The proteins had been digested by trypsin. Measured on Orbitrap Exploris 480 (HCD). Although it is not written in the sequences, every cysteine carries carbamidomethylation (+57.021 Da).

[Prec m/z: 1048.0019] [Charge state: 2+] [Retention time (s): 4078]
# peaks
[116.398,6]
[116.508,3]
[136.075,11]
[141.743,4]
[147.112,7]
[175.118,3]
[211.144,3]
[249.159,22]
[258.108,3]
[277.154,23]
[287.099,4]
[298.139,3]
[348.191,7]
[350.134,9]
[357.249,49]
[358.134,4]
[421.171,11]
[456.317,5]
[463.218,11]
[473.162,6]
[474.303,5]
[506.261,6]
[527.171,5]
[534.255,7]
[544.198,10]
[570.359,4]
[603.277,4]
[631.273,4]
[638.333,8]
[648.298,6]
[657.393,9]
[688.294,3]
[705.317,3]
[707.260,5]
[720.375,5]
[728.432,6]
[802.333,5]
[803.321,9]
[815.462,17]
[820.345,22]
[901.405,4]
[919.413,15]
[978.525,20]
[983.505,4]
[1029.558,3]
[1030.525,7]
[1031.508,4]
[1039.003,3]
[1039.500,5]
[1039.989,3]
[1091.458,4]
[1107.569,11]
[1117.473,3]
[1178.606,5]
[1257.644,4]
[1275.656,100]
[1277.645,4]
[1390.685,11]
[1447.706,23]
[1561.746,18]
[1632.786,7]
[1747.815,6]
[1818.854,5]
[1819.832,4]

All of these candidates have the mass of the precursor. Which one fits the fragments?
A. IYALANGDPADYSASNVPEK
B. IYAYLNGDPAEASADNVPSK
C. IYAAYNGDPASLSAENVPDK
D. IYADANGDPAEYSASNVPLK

D fits best. Matching the b and y ions to the spectrum gives 6 for A, 5 for B, 5 for C and 26 for D.

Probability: 99%
Ion assignments: [(136.075, "imm(Y)"), (147.112, "y(1)"), (211.144, "PL internal"), (249.159, "a(2)"), (258.108, "ADA internal"), (277.154, "b(2)"), (287.099, "NGD internal"), (298.139, "PAE internal"), (348.191, "b(3)"), (350.134, "YAD internal"), (357.249, "y(3)"), (358.134, "DANG internal"), (421.171, "YADA internal"), (456.317, "y(4)"), (463.218, "b(4)"), (506.261, "a(5)"), (534.255, "b(5)"), (570.359, "y(5)"), (631.273, "b(6)-NH3"), (638.333, "y(12)^2+"), (648.298, "b(6)"), (657.393, "y(6)"), (688.294, "b(7)-NH3"), (705.317, "b(7)"), (728.432, "y(7)"), (802.333, "b(8)-H2O"), (803.321, "b(8)-NH3"), (815.462, "y(8)"), (820.345, "b(8)"), (978.525, "y(9)"), (1039.003, "precursor-H2O^2+"), (1039.500, "precursor-H2O^2+ isotope"), (1107.569, "y(10)"), (1117.473, "b(11)"), (1178.606, "y(11)"), (1257.644, "y(12)-H2O"), (1275.656, "y(12)"), (1390.685, "y(13)"), (1447.706, "y(14)"), (1561.746, "y(15)"), (1632.786, "y(16)"), (1747.815, "y(17)"), (1818.854, "y(18)")]